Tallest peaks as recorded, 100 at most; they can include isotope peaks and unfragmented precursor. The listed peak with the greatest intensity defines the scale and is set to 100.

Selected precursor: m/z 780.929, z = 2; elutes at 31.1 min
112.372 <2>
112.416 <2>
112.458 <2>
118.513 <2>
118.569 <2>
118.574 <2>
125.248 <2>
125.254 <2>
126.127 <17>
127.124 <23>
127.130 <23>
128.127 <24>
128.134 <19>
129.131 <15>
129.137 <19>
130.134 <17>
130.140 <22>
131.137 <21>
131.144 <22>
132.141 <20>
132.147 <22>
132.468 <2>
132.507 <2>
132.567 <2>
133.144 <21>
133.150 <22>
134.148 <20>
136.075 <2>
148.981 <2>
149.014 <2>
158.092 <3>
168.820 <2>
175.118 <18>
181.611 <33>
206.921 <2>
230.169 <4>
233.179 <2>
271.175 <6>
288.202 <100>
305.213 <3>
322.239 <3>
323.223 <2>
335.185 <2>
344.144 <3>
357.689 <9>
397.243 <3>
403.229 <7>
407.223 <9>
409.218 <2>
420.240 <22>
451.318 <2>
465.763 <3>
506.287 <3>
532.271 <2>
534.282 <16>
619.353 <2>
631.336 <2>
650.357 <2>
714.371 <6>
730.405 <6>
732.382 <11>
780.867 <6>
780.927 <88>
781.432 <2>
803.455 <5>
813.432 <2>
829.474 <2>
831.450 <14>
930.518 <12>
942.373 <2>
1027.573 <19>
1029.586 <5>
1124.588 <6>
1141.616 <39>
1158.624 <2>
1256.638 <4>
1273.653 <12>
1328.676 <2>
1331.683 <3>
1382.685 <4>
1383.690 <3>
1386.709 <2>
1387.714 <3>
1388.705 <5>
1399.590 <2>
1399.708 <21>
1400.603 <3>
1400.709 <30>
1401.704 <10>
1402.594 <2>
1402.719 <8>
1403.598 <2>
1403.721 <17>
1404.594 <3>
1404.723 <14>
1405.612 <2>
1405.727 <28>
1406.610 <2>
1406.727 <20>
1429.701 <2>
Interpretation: [TMTpro]-DNPTVVVEDLR
Reliability: confident, 99%
Chemical formula: C61[13C]7H114N16[15N]2O23; Calculated monoisotopic mass: 1559.8480 Da; Share of listed intensity explained: 71%; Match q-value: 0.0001; Source protein: Arf-GAP with coiled-coil, ANK repeat and PH domain-containing protein 2 (ACAP2, Q15057); Neutral mass: 1559.843 Da; Residues whose order the peaks leave open: none
Fragment annotation: 175.12 y1, 288.20 y2, 403.23 y3, 532.27 y4, 730.41 y6, 829.47 y7, 465.76 y8(2+), 1027.57 y9, 1141.62 y10, 420.24 b1, 534.28 b2, 631.34 b3, 732.38 b4, 831.45 b5, 930.52 b6, 1029.59 b7, 1158.62 b8, 1273.65 b9, 158.09 y1-NH3, 271.18 y2-NH3, 1124.59 y10-NH3, 714.37 b4-H2O, 813.43 b5-H2O, 1256.64 b9-NH3, 506.29 a2, 803.46 a5, 780.93 precursor(2+), 344.14 VED internal, 397.24 PTVV internal, 305.21 whole tag, 126.13 tag reporter, 127.12 tag reporter, 127.13 tag reporter, 128.13 tag reporter, 128.13 tag reporter, 129.13 tag reporter, 129.14 tag reporter, 130.13 tag reporter, 130.14 tag reporter, 131.14 tag reporter, 131.14 tag reporter, 132.14 tag reporter, 132.15 tag reporter, 133.14 tag reporter, 133.15 tag reporter, 134.15 tag reporter, 781.43 precursor(2+) iso1

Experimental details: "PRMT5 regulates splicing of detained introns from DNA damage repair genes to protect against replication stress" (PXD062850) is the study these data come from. Organism of origin: Homo sapiens. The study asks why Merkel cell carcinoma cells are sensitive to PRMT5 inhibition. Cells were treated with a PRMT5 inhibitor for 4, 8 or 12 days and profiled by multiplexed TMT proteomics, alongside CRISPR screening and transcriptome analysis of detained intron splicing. The sample: material: Merkel cell carcinoma cells. Digestion: trypsin. Acquisition: HCD on Orbitrap Eclipse.